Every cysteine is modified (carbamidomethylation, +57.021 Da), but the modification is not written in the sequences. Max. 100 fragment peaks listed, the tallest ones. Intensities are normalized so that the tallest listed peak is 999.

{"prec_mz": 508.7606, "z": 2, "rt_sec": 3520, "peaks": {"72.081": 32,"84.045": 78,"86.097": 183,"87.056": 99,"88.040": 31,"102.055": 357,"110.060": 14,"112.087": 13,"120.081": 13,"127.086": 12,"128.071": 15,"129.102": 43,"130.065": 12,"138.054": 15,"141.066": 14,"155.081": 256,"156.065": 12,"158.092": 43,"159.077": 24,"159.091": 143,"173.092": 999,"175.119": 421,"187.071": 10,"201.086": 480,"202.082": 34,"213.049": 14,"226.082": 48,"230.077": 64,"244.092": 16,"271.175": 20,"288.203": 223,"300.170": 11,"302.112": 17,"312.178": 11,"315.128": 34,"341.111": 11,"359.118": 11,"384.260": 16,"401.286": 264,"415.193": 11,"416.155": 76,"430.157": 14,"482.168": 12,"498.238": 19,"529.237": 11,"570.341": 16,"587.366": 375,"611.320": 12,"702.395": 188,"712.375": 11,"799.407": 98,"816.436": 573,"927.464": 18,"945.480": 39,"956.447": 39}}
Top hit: AENDWLLR
Match confidence: near certain
Formula: C45H69N13O14; Calculated monoisotopic mass: 1015.5087 Da; Backbone bonds with an ion: 7 of 7; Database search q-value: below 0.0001; Neutral mass: 1015.507 Da; Residues the ladder does not order: none
Assignments:
173.092: a2
816.436: y6
201.086: b2
175.119: y1
587.366: y4
102.055: E immonium
401.286: y3
288.203: y2
702.395: y5
86.097: L/I immonium
159.091: W immonium
87.056: N immonium
799.407: y6-NH3
84.045: E-H2O immonium
416.155: internal-NDW
230.077: internal-ND
226.082: internal-EN-H2O
158.092: y1-NH3
945.480: y7
315.128: b3
202.082: internal-ND-CO
88.040: D immonium
271.175: y2-NH3
927.464: y7-H2O
302.112: internal-DW
384.260: y3-NH3
244.092: internal-EN
570.341: y4-NH3
430.157: b4
112.087: R-NH3 immonium
341.111: internal-END-H2O
529.237: internal-NDWL
359.118: internal-END
300.170: internal-WL

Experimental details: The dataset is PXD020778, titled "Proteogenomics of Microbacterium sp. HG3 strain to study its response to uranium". Sample origin: Microbacterium sp. Recorded for this sample: strain: HG3. Digestion was done with trypsin. Instrument used: Q Exactive HF.